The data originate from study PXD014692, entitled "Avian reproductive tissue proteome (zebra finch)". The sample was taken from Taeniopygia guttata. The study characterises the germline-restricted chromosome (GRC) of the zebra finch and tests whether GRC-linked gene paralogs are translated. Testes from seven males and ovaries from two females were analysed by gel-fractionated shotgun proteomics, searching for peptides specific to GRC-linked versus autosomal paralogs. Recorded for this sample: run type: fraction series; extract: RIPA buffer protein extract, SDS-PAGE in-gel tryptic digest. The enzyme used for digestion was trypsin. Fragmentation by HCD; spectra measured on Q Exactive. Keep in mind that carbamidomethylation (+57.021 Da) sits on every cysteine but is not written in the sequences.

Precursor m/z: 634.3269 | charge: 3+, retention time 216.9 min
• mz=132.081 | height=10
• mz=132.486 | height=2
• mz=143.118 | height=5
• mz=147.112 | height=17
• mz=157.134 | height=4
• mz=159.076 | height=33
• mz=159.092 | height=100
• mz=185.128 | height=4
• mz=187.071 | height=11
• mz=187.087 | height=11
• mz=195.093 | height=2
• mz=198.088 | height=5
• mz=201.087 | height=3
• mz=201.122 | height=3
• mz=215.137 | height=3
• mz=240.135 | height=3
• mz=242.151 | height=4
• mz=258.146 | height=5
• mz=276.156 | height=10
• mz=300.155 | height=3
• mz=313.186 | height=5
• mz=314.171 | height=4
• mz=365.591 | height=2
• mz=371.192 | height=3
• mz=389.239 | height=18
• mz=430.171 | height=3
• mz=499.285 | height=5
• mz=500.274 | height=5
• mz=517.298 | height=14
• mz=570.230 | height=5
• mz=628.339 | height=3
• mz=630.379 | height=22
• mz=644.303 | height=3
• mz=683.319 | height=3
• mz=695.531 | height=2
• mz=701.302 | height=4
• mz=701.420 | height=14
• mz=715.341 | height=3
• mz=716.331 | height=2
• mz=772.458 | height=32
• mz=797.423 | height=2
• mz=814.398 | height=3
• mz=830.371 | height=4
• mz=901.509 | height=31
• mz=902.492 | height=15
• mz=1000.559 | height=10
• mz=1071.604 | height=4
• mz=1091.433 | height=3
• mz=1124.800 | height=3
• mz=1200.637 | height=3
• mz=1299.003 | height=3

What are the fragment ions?
mz,ion
147.112,y(1)
276.156,y(2)
389.239,y(3)
517.298,y(4)
630.379,y(5)
701.420,y(6)
772.458,y(7)
901.509,y(8)
1000.559,y(9)
1071.604,y(10)
1200.637,y(11)
187.071,b(2)
430.171,b(4)
830.371,b(8)
258.146,y(2)-18
499.285,y(4)-18
500.274,y(4)-17
570.230,b(6)-18
683.319,b(7)-18
159.076,a(2)
157.134,AL-28 internal
185.128,AL internal
201.087,EA internal
242.151,LQ internal
300.155,EAV internal
313.186,ALQ internal
314.171,ALE internal
371.192,QLE internal
159.092,imm. W

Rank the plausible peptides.
1. DAWGSALEAVEAALQLEK: secure

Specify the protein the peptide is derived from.
Ferritin (LOC121468831, A0A674HIA4), residues 177 to 194.

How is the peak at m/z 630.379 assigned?
m/z 630.379 corresponds to y(5), i.e. the last 5 residues (LQLEK), charge 1+.

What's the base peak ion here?
Peak m/z 159.092 -> imm. W: the immonium ion of tryptophan.

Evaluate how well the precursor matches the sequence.
From the calculated m/z, 634.3265, an error of +0.6 ppm follows.